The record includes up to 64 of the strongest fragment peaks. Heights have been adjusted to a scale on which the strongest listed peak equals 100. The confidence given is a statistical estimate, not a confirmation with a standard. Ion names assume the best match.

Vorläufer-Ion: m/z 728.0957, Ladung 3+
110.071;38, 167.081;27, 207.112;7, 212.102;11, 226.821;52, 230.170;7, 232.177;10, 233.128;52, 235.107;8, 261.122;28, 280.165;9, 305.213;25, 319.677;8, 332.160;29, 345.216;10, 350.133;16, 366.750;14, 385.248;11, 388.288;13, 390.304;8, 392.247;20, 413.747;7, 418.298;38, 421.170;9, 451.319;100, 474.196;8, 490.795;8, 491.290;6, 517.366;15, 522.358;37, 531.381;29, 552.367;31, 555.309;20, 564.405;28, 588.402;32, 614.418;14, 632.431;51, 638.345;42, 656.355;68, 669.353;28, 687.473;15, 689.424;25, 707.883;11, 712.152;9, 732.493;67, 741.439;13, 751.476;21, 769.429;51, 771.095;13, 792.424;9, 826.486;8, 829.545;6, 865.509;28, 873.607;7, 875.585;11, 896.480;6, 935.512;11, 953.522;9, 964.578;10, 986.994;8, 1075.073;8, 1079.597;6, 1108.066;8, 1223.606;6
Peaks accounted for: y1 (451.32); y2 (522.36); y4 (732.49); y4++ (366.75); b1 (418.30); b2 (517.37); b3 (588.40); b5 (865.51); b6 (964.58); b7 (1079.60); a1 (390.30); cleaved tag (305.21)
Proposed sequence: (+304.21)-LVAYNVDSNGLPLAK(+304.21) (0.99)
Chemical formula: C87[13C]14H166N20[15N]4O28; Calculated monoisotopic mass: 2181.2654 Da; Precursor mass error: -0.1 ppm; Explained intensity: 28%; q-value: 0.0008; From protein: L-sorbosone dehydrogenase (Bd0814, Q6MPN4); Protein's organism: Bdellovibrio bacteriovorus; Precursor neutral mass: 2181.265 Da; Order not shown by the fragments: Y4-N5, S8-L11, P12-L13

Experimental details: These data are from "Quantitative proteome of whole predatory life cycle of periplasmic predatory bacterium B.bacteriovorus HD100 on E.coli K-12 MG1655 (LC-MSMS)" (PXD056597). Sample origin: Bdellovibrio bacteriovorus HD100. The sample: strain: HD100 and K-12 MG1655; material: cell pellet; genotype: wild type; medium: Ca/HEPES buffer. Digestion of the proteins employed trypsin. For these measurements the instrument was Orbitrap Fusion Lumos.